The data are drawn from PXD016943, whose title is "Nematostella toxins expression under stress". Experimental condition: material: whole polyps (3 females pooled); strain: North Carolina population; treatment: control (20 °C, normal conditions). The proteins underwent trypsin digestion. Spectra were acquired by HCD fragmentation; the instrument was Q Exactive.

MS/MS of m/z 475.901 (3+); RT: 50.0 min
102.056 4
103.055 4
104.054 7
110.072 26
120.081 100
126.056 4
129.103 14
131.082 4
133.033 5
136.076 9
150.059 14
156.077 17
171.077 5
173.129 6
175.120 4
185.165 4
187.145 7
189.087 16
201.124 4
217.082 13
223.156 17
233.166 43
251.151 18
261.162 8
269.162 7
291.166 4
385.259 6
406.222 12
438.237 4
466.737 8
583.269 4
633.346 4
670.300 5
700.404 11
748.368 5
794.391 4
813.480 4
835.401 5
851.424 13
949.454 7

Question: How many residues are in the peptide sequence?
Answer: The peptide has 12 residues.

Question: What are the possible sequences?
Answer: FLSENSDNIHIH (confidence 0.99)

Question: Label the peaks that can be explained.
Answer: 102.056: imm. E; 110.072: imm. H; 120.081: imm. F; 156.077: y1; 173.129: int(LS-CO); 189.087: int(SE-CO); 201.124: int(LS); 217.082: int(SE); 233.166: a2; 251.151: y2-H2O; 261.162: b2; 269.162: y2; 406.222: y3; 583.269: y10^2; 633.346: y5; 748.368: y6; 835.401: y7; 949.454: y8